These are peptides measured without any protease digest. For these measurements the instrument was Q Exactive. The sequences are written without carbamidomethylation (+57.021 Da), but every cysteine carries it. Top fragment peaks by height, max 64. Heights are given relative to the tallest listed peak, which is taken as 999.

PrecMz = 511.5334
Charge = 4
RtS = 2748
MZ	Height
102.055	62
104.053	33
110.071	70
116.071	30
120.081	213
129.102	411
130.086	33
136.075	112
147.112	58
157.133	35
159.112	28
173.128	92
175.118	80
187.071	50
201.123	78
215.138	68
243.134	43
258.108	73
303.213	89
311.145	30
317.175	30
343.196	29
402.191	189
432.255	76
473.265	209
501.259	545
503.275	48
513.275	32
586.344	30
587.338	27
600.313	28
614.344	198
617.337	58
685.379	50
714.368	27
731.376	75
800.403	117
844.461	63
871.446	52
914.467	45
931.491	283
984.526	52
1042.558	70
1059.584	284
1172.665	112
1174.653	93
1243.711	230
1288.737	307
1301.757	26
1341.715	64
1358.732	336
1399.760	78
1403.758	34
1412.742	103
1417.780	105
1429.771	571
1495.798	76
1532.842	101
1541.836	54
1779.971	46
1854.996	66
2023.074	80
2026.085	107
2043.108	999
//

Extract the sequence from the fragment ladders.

Precursor: m/z 511.5334; charge: 4+; neutral mass: 2042.104 Da.

The y ladder begins at 19.018 (water plus a proton) and is read from the C-terminus:
y1 175.118: +156.100 = R
y2 303.213: +128.095 = K
y3 432.255: +129.042 = E
y5 617.337: +185.082 = a gap consistent with A + N, or G + Q
y6 731.376: +114.039 = N
y7 844.461: +113.085 = L/I
y8 931.491: +87.030 = S
y9 1059.584: +128.093 = K
y10 1172.665: +113.081 = L/I
y11 1243.711: +71.046 = A
y12 1358.732: +115.021 = D
y13 1429.771: +71.039 = A
Last y ion to MH+: 613.34 = a stretch that the mass alone does not identify

The b ladder begins at 1.007 (a proton) and is read from the N-terminus:
b? 402.191: +401.184 = a stretch that the mass alone does not identify
b? 501.259: +99.068 = V
b? 614.344: +113.085 = L/I
b? 685.379: +71.035 = A
b? 800.403: +115.024 = D
b? 871.446: +71.043 = A
b? 984.526: +113.080 = L/I

From these steps alone: [401.184 Da]VLADALKSLN[185.082 Da]EKR. L is written for L/I.

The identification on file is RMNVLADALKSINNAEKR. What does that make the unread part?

401.184: RMN, 401.185 by calculation
185.082: NA, 185.080 by calculation
Total: 2042.105 Da calculated, 2042.104 Da from the precursor.

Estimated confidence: 99%
Ion assignments: immonium E at 102.055, immonium M at 104.053, int(SI-28) at 173.128, y1 at 175.118, int(AD) at 187.071, int(SI) at 201.123, int(ADA) at 258.108, y2 at 303.213, b6^2+ at 343.196, b3 at 402.191, y3 at 432.255, a4 at 473.265, b4 at 501.259, a5 at 586.344, y5-17 at 600.313, b5 at 614.344, y5 at 617.337, b6 at 685.379, y6 at 731.376, b7 at 800.403, y7 at 844.461, b8 at 871.446, y8-17 at 914.467, y8 at 931.491, b9 at 984.526, y9-17 at 1042.558, y9 at 1059.584, y10 at 1172.665, y11 at 1243.711, y12-17 at 1341.715, y12 at 1358.732, y13-17 at 1412.742, y13 at 1429.771, prec at 2043.108